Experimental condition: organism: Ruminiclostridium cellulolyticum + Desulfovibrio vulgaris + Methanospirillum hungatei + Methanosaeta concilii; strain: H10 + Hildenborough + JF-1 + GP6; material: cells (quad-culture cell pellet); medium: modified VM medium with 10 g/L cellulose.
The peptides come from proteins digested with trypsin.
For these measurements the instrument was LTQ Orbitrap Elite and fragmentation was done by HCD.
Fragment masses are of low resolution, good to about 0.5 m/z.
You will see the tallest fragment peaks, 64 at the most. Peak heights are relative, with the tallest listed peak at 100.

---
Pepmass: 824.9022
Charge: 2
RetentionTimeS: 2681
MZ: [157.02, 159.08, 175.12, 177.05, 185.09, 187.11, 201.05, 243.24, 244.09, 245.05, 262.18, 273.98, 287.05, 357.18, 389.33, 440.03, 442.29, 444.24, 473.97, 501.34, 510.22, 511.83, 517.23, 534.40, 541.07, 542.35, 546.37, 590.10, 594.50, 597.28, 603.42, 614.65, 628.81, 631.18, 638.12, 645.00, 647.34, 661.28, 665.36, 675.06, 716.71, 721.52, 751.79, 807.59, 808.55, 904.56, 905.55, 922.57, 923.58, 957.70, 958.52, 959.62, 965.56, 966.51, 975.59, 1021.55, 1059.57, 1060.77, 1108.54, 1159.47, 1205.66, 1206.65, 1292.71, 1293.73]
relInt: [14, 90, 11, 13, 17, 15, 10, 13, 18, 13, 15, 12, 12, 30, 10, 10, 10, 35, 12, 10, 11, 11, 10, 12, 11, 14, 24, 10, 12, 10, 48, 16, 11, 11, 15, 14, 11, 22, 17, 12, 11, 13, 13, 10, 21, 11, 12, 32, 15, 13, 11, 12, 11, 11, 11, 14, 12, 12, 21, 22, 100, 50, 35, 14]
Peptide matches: {"LGWSPSVNFDNGLDK": "firm, 99%"}
Mods: none | Chemical formula: C74H109N19O24 | Calculated monoisotopic mass: 1647.7893 Da | Precursor error: +0.3 ppm | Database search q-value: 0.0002 | Protein: dTDP-glucose 4,6-dehydratase (Ccel_1091, B8HZV0) | Protein positions: 302-316 | Protein's organism: Ruminiclostridium cellulolyticum | Measured neutral mass: 1647.790 Da | Order not shown by the fragments: L1-W3, N11-L13, D14-K15
Ion assignments: 159.08 Imm-W | 262.18 y2+ | 357.18 b3+ | 444.24 b4+ | 546.37 y5+ | 603.42 y11++ | 661.28 y6+ | 808.55 y7+ | 922.57 y8+ | 923.58 y8+ 13C | 1021.55 y9+ | 1108.54 y10+ | 1205.66 y11+ | 1206.65 y11+ 13C | 1292.71 y12+ | 1293.73 y12+ 13C